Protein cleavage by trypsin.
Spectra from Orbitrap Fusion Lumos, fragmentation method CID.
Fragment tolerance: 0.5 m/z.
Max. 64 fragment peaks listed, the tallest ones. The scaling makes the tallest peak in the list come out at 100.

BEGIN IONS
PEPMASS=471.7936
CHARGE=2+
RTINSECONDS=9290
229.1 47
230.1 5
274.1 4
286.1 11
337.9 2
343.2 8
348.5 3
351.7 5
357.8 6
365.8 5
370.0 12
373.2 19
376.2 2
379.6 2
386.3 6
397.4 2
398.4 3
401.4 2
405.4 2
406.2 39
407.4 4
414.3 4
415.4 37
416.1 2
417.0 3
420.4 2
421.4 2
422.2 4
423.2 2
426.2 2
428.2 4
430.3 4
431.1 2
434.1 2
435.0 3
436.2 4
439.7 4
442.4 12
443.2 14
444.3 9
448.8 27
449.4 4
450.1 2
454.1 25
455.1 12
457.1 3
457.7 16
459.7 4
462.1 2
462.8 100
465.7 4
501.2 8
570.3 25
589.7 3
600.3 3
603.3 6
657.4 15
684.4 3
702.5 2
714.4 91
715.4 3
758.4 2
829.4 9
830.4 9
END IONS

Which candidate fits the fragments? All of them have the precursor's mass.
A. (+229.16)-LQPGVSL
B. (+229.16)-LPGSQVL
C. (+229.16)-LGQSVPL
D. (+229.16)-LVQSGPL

Answer: D

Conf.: strong, 95%
Labelled peaks: 462.8 = parent-H2O^2+, 714.4 = b5, 229.1 = y2, 570.3 = b3, 373.2 = y4, 657.4 = b4, 442.4 = b2, 286.1 = y3, 501.2 = y5, 343.2 = b1, 414.3 = a2, 600.3 = y6, 715.4 = b5 iso1